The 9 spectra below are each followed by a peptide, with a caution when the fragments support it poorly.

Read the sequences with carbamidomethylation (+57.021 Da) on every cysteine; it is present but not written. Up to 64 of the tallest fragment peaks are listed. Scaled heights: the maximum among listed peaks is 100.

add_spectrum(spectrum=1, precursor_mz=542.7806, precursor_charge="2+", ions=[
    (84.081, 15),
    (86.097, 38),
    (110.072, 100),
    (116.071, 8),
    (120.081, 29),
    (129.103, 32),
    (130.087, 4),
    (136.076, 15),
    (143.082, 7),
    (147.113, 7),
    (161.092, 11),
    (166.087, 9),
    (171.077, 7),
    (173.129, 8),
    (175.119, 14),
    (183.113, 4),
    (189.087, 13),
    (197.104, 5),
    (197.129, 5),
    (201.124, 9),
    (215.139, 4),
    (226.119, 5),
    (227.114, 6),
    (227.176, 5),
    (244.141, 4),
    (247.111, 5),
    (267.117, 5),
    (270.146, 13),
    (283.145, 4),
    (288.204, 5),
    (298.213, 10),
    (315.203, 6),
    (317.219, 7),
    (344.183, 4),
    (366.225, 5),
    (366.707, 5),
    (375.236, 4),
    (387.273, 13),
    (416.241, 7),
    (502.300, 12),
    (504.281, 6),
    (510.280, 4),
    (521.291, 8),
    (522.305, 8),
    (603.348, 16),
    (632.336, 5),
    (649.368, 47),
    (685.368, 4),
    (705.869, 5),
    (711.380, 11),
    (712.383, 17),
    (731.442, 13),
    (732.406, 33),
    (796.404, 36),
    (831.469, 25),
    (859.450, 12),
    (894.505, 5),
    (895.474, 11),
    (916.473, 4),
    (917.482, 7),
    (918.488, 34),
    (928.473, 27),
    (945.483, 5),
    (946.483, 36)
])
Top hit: STVM[+15.9949]FDVLR via the M+1 peak (very high)
Explained intensity: 37% | Precursor neutral mass: 1083.547 Da (M+1 peak)
Interpreted peaks: 175.119 (y_1), 288.204 (y_2), 387.273 (y_3), 502.300 (y_4), 649.368 (y_5), 796.404 (y_6), 895.474 (y_7), 189.087 (b_2), 632.336 (y_5-NH3), 732.406 (y_6-CH4SO), 831.469 (y_7-CH4SO), 171.077 (b_2-H2O), 270.146 (b_3-H2O), 161.092 (a_2), 510.280 (precursor-CH4SO^2), 86.097 (imm(L/I)), 120.081 (imm(F))

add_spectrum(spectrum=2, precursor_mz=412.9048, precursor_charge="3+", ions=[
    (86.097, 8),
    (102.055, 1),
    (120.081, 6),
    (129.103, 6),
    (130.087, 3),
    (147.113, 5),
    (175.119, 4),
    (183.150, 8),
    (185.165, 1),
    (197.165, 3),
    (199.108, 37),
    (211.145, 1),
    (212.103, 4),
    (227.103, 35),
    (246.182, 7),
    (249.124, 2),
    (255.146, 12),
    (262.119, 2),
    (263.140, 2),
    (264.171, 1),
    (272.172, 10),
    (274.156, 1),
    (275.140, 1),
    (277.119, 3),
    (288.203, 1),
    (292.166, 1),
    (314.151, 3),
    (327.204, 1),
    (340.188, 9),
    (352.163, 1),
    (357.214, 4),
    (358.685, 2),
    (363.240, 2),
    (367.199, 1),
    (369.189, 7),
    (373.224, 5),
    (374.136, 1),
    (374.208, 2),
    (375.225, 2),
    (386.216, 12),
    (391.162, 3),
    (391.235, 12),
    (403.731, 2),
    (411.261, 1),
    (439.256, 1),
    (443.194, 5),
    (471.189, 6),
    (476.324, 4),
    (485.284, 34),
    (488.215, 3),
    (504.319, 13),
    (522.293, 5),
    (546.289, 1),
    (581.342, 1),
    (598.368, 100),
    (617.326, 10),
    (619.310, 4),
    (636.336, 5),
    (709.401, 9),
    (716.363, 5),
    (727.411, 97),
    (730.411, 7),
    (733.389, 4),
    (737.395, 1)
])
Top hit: [+42.0106]-KEIPELVNPR (very high)
Mass error: +4.2 ppm | Explained intensity: 72% | Precursor neutral mass: 1235.693 Da
Interpreted peaks: 175.119 (y_1), 272.172 (y_2), 386.216 (y_3), 485.284 (y_4), 598.368 (y_5), 727.411 (y_6), 255.146 (y_2-NH3), 369.189 (y_3-NH3), 581.342 (y_5-NH3), 709.401 (y_6-H2O), 403.731 (y_7-H2O^2), 183.150 (IP-CO internal), 199.108 (PE-CO internal), 211.145 (IP internal), 212.103 (NP internal), 227.103 (PE internal), 327.204 (LVN internal), 340.188 (EIP internal), 439.256 (PELV internal), 86.097 (imm(L/I)), 102.055 (imm(E))

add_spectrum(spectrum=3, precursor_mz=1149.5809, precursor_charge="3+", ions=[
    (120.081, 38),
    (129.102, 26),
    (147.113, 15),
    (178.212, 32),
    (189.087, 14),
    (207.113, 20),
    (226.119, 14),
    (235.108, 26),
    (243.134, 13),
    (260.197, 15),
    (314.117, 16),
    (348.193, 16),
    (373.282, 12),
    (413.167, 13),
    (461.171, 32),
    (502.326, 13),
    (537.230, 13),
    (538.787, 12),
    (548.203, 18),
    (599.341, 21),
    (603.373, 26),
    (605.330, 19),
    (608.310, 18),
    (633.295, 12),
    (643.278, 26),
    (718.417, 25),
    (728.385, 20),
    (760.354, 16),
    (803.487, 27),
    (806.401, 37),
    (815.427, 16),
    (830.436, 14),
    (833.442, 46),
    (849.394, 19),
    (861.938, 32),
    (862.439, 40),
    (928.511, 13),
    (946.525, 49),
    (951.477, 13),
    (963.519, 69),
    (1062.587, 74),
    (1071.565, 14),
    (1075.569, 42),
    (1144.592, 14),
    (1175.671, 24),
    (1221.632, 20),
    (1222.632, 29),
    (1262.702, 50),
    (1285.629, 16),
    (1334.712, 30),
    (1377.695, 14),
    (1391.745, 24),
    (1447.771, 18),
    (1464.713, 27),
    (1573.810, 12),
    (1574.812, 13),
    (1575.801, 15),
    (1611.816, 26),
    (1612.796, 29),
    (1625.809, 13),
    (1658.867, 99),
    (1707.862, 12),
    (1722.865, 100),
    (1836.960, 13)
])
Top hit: SFIKELDIESTSNFLPSM[+15.9949]ESIVCSLTEILK (very high)
Mass error: -1.1 ppm | Explained intensity: 70% | Precursor neutral mass: 3445.721 Da
Interpreted peaks: 147.113 (y_1), 260.197 (y_2), 373.282 (y_3), 502.326 (y_4), 603.373 (y_5), 803.487 (y_7), 963.519 (y_8), 1062.587 (y_9), 1175.671 (y_10), 1262.702 (y_11), 1391.745 (y_12), 1625.809 (y_14), 1722.865 (y_15), 861.938 (y_15^2), 1071.565 (y_28^3), 235.108 (b_2), 348.193 (b_3), 605.330 (b_5), 718.417 (b_6), 833.442 (b_7), 946.525 (b_8), 1075.569 (b_9), 1464.713 (b_13), 806.401 (b_14^2), 129.102 (y_1-H2O), 1658.867 (y_15-CH4SO), 815.427 (b_7-H2O), 928.511 (b_8-H2O), 1144.592 (b_10-H2O), 1707.862 (b_15-NH3), 207.113 (a_2), 189.087 (ST internal), 243.134 (EL internal), 461.171 (PSM[+15.9949]E internal), 548.203 (PSM[+15.9949]ES internal), 120.081 (imm(F)), 862.439 (y_15^2 isotope)

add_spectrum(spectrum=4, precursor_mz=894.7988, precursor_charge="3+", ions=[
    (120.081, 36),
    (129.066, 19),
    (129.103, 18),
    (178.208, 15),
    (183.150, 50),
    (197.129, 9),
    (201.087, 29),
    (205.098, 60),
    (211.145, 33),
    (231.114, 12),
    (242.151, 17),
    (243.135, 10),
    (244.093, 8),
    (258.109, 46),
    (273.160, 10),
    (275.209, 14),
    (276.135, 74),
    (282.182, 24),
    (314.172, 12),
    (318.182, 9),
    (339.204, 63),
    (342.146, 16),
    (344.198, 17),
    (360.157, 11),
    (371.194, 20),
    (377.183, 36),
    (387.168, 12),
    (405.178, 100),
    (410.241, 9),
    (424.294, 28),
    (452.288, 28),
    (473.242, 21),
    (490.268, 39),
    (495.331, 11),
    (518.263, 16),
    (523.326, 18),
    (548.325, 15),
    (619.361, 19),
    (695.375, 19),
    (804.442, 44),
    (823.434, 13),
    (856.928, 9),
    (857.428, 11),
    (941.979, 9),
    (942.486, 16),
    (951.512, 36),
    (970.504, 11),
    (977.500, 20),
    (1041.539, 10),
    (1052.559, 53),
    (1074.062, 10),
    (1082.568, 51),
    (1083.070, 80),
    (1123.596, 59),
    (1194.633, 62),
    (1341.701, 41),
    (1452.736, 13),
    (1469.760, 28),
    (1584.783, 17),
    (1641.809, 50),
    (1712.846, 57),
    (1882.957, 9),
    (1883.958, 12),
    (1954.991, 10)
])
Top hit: FGAEIPIAGIAGDQFAATFGQACLKK via the M+1 peak (very high)
Explained intensity: 87% | Precursor neutral mass: 2681.375 Da (M+1 peak)
Interpreted peaks: 275.209 (y_2), 548.325 (y_4), 619.361 (y_5), 804.442 (y_7), 951.512 (y_8), 1052.559 (y_9), 1123.596 (y_10), 1194.633 (y_11), 1341.701 (y_12), 1469.760 (y_13), 1584.783 (y_14), 1641.809 (y_15), 1712.846 (y_16), 856.928 (y_16^2), 1882.957 (y_18), 941.979 (y_18^2), 977.500 (y_19^2), 1082.568 (y_21^2), 205.098 (b_2), 276.135 (b_3), 405.178 (b_4), 518.263 (b_5), 129.103 (y_1-H2O), 1452.736 (y_13-NH3), 1074.062 (y_21-NH3^2), 387.168 (b_4-H2O), 377.183 (a_4), 490.268 (a_5), 129.066 (GA internal), 183.150 (IP-CO internal), 201.087 (AE internal), 211.145 (IP internal), 242.151 (IAG internal), 243.135 (EI internal), 244.093 (DQ internal), 258.109 (GAE internal), 282.182 (PIA internal), 314.172 (AEI internal), 339.204 (PIAG internal), 371.194 (GAEI internal), 452.288 (PIAGI internal), 523.326 (PIAGIA internal), 120.081 (imm(F)), 857.428 (y_16^2 isotope), 942.486 (y_18^2 isotope), 1083.070 (y_21^2 isotope), 1883.958 (y_18 isotope)

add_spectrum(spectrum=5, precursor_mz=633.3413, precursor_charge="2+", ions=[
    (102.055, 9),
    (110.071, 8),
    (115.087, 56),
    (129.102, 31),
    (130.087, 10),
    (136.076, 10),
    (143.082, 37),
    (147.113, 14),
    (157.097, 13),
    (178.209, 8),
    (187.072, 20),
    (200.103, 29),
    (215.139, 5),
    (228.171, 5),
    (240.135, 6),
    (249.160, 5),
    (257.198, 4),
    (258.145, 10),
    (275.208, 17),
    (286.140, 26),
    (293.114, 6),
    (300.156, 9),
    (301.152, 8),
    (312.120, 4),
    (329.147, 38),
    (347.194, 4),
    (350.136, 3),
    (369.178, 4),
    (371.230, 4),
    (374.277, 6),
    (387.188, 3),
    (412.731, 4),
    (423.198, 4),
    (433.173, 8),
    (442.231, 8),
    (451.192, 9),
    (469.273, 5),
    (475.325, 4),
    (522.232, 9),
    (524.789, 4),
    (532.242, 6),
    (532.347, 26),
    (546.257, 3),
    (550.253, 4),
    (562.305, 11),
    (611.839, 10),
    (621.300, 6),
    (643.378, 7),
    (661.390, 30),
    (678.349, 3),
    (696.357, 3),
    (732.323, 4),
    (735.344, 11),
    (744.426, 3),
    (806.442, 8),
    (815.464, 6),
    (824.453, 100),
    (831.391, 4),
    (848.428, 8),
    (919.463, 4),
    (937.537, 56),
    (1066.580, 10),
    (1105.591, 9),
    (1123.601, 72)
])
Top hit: [+42.0106]-VGEIYEGTVKK via the M+1 peak (high)
Explained intensity: 59% | Precursor neutral mass: 1264.668 Da (M+1 peak)
Interpreted peaks: 147.113 (y_1), 275.208 (y_2), 374.277 (y_3), 475.325 (y_4), 532.347 (y_5), 661.390 (y_6), 824.453 (y_7), 412.731 (y_7^2), 937.537 (y_8), 469.273 (y_8^2), 1066.580 (y_9), 1123.601 (y_10), 562.305 (y_10^2), 129.102 (y_1-H2O), 130.087 (y_1-NH3), 257.198 (y_2-H2O), 643.378 (y_6-H2O), 806.442 (y_7-H2O), 524.789 (y_9-H2O^2), 1105.591 (y_10-H2O), 300.156 (a_3), 187.072 (GE internal), 228.171 (VK internal), 240.135 (GTV-H2O internal), 258.145 (GTV internal), 293.114 (YE internal), 350.136 (YEG internal), 387.188 (EGTV internal), 102.055 (imm(E)), 136.076 (imm(Y))

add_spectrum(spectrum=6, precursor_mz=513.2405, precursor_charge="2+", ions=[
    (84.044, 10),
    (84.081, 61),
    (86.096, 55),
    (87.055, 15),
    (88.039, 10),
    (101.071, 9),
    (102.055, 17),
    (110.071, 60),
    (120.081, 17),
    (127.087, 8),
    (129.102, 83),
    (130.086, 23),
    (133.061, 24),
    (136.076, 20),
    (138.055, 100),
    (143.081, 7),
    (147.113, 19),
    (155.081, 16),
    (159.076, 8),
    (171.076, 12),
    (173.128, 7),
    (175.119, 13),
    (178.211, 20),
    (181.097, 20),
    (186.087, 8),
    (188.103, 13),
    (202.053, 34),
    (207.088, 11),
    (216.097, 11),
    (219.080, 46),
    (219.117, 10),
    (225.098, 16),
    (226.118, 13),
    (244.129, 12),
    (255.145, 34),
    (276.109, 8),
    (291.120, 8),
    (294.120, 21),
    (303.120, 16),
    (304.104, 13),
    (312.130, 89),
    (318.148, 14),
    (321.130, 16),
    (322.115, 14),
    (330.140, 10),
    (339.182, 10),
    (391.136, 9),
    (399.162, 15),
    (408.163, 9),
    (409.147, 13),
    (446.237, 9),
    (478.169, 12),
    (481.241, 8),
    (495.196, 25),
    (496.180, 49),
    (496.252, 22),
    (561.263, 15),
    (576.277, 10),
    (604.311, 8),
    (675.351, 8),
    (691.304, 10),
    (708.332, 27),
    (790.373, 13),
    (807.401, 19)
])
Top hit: unknown
Precursor neutral mass: 1024.466 Da

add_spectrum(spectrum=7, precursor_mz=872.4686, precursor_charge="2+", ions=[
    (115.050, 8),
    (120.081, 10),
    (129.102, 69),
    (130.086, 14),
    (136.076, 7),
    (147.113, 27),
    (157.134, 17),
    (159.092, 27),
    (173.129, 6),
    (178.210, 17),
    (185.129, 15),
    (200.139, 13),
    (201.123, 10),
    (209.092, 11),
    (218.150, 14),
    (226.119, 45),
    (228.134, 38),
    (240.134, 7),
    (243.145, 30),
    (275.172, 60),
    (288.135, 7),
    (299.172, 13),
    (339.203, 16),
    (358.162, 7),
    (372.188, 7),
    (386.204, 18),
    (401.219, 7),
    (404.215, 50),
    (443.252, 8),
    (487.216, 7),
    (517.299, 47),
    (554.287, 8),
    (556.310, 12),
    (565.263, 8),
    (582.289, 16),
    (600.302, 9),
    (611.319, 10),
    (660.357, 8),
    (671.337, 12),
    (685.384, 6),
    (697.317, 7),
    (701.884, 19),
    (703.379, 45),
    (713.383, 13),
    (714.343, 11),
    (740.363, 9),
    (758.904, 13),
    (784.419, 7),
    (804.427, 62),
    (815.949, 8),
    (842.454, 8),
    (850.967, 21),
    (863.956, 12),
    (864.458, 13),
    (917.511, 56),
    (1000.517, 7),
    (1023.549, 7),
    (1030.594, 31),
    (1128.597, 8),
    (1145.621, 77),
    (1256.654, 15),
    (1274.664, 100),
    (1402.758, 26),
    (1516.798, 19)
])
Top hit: [+42.0106]-ALNKEDILTWLEGAK via the M+1 peak (moderate); else [+42.0106]-ALN[+0.9840]KEDILTWLEGAK (very low)
Deamidation and a 13C precursor both add about 1 Da.
Precursor neutral mass: 1742.923 Da (M+1 peak)
Interpreted peaks (top candidate): 147.113 (y_1), 218.150 (y_2), 275.172 (y_3), 404.215 (y_4), 517.299 (y_5), 703.379 (y_6), 804.427 (y_7), 917.511 (y_8), 1030.594 (y_9), 1145.621 (y_10), 1274.664 (y_11), 1402.758 (y_12), 701.884 (y_12^2), 1516.798 (y_13), 758.904 (y_13^2), 129.102 (y_1-H2O), 130.086 (y_1-NH3), 200.139 (y_2-H2O), 201.123 (y_2-NH3), 386.204 (y_4-H2O), 1128.597 (y_10-NH3), 1256.654 (y_11-H2O), 228.134 (LN internal), 243.145 (NK internal), 288.135 (TW internal), 358.162 (EDI internal), 372.188 (NKE internal), 401.219 (LTW internal), 443.252 (DILT internal), 487.216 (NKED internal), 159.092 (imm(W))

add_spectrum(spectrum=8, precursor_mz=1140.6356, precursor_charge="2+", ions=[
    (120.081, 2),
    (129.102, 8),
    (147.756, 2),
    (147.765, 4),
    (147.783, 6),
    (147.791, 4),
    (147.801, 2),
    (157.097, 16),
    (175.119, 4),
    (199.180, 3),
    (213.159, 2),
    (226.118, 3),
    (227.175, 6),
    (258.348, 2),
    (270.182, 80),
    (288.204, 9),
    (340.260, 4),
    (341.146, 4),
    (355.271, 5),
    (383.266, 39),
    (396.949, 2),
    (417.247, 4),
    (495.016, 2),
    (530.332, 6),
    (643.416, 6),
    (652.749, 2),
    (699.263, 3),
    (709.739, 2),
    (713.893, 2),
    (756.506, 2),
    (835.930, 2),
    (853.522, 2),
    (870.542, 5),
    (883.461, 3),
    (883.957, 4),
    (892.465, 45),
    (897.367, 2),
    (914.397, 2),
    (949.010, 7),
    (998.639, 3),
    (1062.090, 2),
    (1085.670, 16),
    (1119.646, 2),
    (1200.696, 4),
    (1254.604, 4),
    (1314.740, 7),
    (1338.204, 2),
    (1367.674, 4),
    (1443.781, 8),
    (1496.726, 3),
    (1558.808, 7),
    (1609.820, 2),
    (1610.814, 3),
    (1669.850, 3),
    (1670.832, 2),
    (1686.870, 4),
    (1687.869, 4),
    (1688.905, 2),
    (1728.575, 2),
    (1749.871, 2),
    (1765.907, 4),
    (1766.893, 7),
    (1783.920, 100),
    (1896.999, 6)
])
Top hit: [+42.0106]-ILLLPQDENDSKNIIIEIR via the M+2 peak (very high)
Explained intensity: 58% | Precursor neutral mass: 2279.257 Da (M+2 peak)
Interpreted peaks: 175.119 (y_1), 288.204 (y_2), 417.247 (y_3), 530.332 (y_4), 643.416 (y_5), 756.506 (y_6), 870.542 (y_7), 998.639 (y_8), 1085.670 (y_9), 1200.696 (y_10), 1314.740 (y_11), 1443.781 (y_12), 1558.808 (y_13), 1686.870 (y_14), 1783.920 (y_15), 892.465 (y_15^2), 1896.999 (y_16), 949.010 (y_16^2), 1062.090 (y_18^2), 853.522 (y_7-NH3), 1669.850 (y_14-NH3), 1765.907 (y_15-H2O), 1766.893 (y_15-NH3), 883.461 (y_15-H2O^2), 883.957 (y_15-NH3^2), 199.180 (LL-CO internal), 226.118 (PQ internal), 227.175 (LL internal), 340.260 (LLL internal), 341.146 (PQD internal), 699.263 (PQDEND internal), 1670.832 (y_14-NH3 isotope), 1687.869 (y_14 isotope)

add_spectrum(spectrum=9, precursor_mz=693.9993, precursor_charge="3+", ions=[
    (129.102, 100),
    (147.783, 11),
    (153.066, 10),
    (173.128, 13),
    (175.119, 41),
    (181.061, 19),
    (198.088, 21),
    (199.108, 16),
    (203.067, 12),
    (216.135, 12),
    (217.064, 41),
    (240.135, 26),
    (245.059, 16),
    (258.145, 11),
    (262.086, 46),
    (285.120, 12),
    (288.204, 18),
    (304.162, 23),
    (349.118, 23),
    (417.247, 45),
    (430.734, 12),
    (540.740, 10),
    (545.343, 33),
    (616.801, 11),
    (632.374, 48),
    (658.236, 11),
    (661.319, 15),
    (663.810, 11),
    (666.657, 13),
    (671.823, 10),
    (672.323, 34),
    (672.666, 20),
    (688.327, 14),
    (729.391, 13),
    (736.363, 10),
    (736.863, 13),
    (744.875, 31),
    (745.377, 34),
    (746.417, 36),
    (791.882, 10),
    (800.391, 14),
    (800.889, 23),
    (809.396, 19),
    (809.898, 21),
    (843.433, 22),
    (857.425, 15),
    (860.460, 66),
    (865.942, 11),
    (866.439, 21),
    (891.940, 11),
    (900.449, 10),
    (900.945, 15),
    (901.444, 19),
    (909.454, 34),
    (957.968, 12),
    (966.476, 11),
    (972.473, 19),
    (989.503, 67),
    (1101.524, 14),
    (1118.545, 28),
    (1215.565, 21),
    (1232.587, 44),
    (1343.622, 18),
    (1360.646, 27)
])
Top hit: M[+15.9949]NSLEKQNEENNSKLER via the M+1 peak (very high)
Explained intensity: 77% | Precursor neutral mass: 2078.976 Da (M+1 peak)
Interpreted peaks: 175.119 (y_1), 304.162 (y_2), 417.247 (y_3), 545.343 (y_4), 632.374 (y_5), 746.417 (y_6), 860.460 (y_7), 430.734 (y_7^2), 989.503 (y_8), 1118.545 (y_9), 1232.587 (y_10), 616.801 (y_10^2), 1360.646 (y_11), 744.875 (y_12^2), 809.396 (y_13^2), 865.942 (y_14^2), 909.454 (y_15^2), 966.476 (y_16^2), 262.086 (b_2), 349.118 (b_3), 729.391 (y_6-NH3), 843.433 (y_7-NH3), 972.473 (y_8-NH3), 1101.524 (y_9-NH3), 1215.565 (y_10-NH3), 1343.622 (y_11-NH3), 671.823 (y_11-H2O^2), 736.363 (y_12-NH3^2), 800.391 (y_13-H2O^2), 800.889 (y_13-NH3^2), 857.425 (y_14-NH3^2), 900.449 (y_15-H2O^2), 900.945 (y_15-NH3^2), 957.968 (y_16-NH3^2), 198.088 (b_2-CH4SO), 245.059 (b_2-NH3), 285.120 (b_3-CH4SO), 672.323 (precursor-CH4SO^3), 216.135 (SK internal), 240.135 (EK-H2O internal), 258.145 (EK internal), 672.666 (precursor-CH4SO^3 isotope), 736.863 (y_12-NH3^2 isotope), 745.377 (y_12^2 isotope), 809.898 (y_13^2 isotope), 866.439 (y_14^2 isotope), 901.444 (y_15-NH3^2 isotope)

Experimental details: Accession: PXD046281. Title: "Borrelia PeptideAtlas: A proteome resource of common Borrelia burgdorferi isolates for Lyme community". The sample is from Borreliella burgdorferi.